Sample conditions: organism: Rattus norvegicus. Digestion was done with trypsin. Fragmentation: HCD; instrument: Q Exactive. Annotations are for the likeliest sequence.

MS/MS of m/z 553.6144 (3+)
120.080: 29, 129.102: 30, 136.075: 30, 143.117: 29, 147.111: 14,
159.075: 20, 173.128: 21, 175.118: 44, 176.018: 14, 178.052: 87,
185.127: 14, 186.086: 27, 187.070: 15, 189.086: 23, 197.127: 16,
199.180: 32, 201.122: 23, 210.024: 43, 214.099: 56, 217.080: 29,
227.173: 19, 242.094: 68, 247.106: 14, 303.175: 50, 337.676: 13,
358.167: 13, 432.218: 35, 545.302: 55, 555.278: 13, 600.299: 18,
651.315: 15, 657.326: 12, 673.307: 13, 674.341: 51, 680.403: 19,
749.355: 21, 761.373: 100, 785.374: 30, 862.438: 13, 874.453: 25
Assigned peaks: {"175.118": "y1 +R", "303.175": "y2 +Q", "432.218": "y3 +E", "545.302": "y4 +L", "674.341": "y5 +E", "337.676": "y5^2+", "761.373": "y6 +S", "874.453": "y7 +L", "358.167": "b3 +NKD", "600.299": "b5 +LE", "657.326": "b6 +G", "785.374": "b7 +Q"}
Sequence: NKDLEGQLSELEQR
Estimated probability: 99%
PTMs: none
Mass error: -3.5 ppm
Share of listed intensity explained: 37%
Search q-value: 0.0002
Precursor neutral mass: 1657.821 Da
Residues whose order the peaks leave open: N1-D3, L4-E5